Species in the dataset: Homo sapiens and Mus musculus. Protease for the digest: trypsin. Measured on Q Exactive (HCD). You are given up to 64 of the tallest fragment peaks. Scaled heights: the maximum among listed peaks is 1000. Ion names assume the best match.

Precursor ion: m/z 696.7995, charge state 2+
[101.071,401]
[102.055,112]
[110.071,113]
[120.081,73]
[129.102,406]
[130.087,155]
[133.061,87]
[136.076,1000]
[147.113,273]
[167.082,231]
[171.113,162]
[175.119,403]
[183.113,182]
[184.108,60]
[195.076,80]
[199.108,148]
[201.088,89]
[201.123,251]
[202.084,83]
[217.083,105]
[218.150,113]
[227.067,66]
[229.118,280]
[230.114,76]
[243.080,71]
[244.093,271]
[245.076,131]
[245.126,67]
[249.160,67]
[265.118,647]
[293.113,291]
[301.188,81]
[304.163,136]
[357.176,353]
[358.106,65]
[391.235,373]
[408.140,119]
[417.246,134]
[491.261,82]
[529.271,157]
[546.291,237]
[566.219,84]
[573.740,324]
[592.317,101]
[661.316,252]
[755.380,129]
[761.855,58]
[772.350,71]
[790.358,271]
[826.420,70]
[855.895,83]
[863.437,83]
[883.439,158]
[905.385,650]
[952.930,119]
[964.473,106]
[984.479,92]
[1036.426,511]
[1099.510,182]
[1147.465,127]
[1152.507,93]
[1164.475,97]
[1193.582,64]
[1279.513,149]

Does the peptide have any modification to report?
Modifications to report: none.

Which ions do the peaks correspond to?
[(101.071, "Imm-Q"), (102.055, "Imm-E"), (175.119, "y1"), (201.123, "a2"), (229.118, "b2"), (304.163, "y2"), (357.176, "b3"), (417.246, "y3"), (546.291, "y4"), (573.740, "y9-H2O++"), (661.316, "y5"), (772.350, "y6-H2O"), (790.358, "y6"), (905.385, "y7"), (1036.426, "y8"), (1147.465, "y9-NH3"), (1164.475, "y9"), (1279.513, "y10")]

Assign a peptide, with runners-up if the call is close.
* LDQMDEDELER, probability 99%

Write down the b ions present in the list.
b2 and b3.

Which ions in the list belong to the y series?
y1, y2, y3, y4, y5, y6, y7, y8, y9 and y10.

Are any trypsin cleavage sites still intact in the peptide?
There are none.